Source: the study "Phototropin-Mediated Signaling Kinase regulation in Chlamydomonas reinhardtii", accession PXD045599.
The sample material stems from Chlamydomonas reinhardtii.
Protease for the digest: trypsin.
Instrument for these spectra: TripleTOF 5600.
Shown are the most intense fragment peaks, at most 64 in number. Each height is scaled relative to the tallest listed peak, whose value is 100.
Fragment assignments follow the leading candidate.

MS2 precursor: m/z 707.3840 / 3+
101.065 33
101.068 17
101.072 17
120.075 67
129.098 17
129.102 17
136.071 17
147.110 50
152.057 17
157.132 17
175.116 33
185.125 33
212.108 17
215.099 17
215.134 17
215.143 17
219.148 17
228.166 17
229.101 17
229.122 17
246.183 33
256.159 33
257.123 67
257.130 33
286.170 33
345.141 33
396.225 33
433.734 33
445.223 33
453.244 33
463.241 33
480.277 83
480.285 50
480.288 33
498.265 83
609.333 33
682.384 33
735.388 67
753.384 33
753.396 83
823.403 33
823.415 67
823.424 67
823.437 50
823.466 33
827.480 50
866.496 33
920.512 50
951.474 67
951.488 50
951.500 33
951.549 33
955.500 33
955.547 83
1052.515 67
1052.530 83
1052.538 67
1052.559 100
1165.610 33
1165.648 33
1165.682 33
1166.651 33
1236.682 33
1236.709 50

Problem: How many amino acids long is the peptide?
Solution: Peptide length = 20 residues.

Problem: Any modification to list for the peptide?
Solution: No, nothing to report.

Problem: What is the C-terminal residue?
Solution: Lysine (K)

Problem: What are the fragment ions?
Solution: [(101.07, "a2"), (129.10, "y1-H2O"), (147.11, "y1"), (246.18, "y2"), (257.12, "b3"), (345.14, "internal TQD"), (480.29, "y4"), (498.27, "b5"), (609.33, "y5"), (753.38, "b8-H2O"), (823.42, "y7"), (951.47, "y8"), (1052.53, "y9"), (1165.61, "y10")]

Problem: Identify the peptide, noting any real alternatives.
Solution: AGQQLATTLAITQDVESFVK
Chance of being right: 0.99